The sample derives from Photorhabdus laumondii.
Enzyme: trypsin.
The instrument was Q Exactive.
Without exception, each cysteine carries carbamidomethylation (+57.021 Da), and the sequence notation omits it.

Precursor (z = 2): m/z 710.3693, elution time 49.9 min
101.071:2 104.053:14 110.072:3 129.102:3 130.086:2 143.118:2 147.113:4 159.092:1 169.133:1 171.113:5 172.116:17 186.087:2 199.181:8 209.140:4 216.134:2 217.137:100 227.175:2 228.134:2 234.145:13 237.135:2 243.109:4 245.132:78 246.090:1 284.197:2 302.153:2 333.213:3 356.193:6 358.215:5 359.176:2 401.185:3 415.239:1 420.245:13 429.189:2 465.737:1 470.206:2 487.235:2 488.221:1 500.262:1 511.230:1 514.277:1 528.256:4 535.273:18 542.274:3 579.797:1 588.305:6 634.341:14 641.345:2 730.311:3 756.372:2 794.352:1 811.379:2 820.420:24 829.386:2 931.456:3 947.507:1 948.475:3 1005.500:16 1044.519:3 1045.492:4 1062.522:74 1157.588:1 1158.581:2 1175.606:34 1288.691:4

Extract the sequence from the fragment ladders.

With a charge of 2+, the precursor at m/z 710.3693 amounts to 1418.724 Da as a neutral molecule.

The y-ion series, read from the C-terminus, with a start of 19.018 (water plus a proton):
y1 147.113: +128.095 = K
y2 234.145: +87.032 = S
y3 333.213: +99.068 = V
y4 420.245: +87.032 = S
y5 535.273: +115.028 = D
y6 634.341: +99.068 = V
y7 820.420: +186.079 = W
y8 948.475: +128.055 = Q
y9 1005.500: +57.025 = G
y10 1062.522: +57.022 = G
y11 1175.606: +113.084 = L/I
y12 1288.691: +113.085 = L/I
Last y ion to MH+: 131.04 = M

We read the b series from the N-terminus, starting from a proton (1.007):
b2 245.132: +244.125 = a gap that fits F + P, or L/I + M (order open)
b3 358.215: +113.083 = L/I
b4 415.239: +57.024 = G

The matched peptide reads MLIGGQWVDSVSK and has a calculated mass of 1418.723 Da. The ladders do not distinguish L from I.

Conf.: 99%
Fragment assignments: y1 = 147.113, y2 = 234.145, y3 = 333.213, y4 = 420.245, y5 = 535.273, y6 = 634.341, y7 = 820.420, y8 = 948.475, y9 = 1005.500, y10 = 1062.522, y11 = 1175.606, y11++ = 588.305, y12 = 1288.691, b2 = 245.132, b3 = 358.215, b4 = 415.239, y1-H2O = 129.102, y1-NH3 = 130.086, y2-H2O = 216.134, y8-NH3 = 931.456, y8-H2O++ = 465.737, y10-H2O = 1044.519, y10-NH3 = 1045.492, y11-H2O = 1157.588, y11-NH3 = 1158.581, y11-NH3++ = 579.797, a2 = 217.137, internal IG-CO = 143.118, internal IG = 171.113, internal GQ = 186.087, internal LI-CO = 199.181, internal LI = 227.175, internal IGG = 228.134, internal GGQ = 243.109, internal LIG = 284.197, internal IGGQ = 356.193, internal WVD = 401.185, internal GGQW = 429.189, internal WVDS = 488.221, Q immonium = 101.071, M immonium = 104.053, W immonium = 159.092